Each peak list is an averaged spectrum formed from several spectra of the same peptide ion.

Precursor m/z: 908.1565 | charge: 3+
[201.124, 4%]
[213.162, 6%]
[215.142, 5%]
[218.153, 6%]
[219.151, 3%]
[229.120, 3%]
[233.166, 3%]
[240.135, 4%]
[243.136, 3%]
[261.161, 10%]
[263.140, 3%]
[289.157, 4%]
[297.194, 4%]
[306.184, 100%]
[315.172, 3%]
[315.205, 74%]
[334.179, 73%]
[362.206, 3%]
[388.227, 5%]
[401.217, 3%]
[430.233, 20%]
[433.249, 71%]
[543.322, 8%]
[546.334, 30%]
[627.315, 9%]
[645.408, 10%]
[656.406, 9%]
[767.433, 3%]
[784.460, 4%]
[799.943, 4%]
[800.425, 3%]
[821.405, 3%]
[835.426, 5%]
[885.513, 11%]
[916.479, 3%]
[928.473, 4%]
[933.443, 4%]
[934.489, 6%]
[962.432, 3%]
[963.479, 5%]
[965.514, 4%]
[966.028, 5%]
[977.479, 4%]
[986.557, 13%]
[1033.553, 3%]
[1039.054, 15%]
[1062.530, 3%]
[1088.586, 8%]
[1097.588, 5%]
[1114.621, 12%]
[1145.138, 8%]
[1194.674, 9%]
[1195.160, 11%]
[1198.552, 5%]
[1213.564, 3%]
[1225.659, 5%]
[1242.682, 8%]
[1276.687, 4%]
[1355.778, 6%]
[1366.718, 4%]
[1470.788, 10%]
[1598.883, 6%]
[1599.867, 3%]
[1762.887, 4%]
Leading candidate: [Carboxymethyl]-LYVLVFTTEKDLQQTTQLLDPAK
Certainty: 0.99
Close rivals: none found
PTMs: carboxymethylation on the N-terminus | Monoisotopic mass: 2721.4477 Da | Backbone bonds with an ion: 18 of 22 | Residues the ladder does not order: L1-Y2, T7-E9, A22-K23
Annotated peaks: 201.124 -> y2-17; 218.153 -> y2; 297.194 -> y3-18; 315.205 -> y3; 430.233 -> y4; 543.322 -> y5; 656.406 -> y6; 767.433 -> y7-17; 784.460 -> y7; 799.943 -> y14^2; 885.513 -> y8; 965.514 -> y17^2; 966.028 -> y17^2 isotope; 986.557 -> y9; 1039.054 -> y18^2; 1088.586 -> y19^2; 1097.588 -> y10-17; 1114.621 -> y10; 1145.138 -> y20^2; 1194.674 -> y21^2; 1195.160 -> y21^2 isotope; 1225.659 -> y11-17; 1242.682 -> y11; 1355.778 -> y12; 1470.788 -> y13; 1598.883 -> y14; 1599.867 -> y14 isotope

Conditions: Origin (species): Escherichia coli. The data were collected using HCD fragmentation.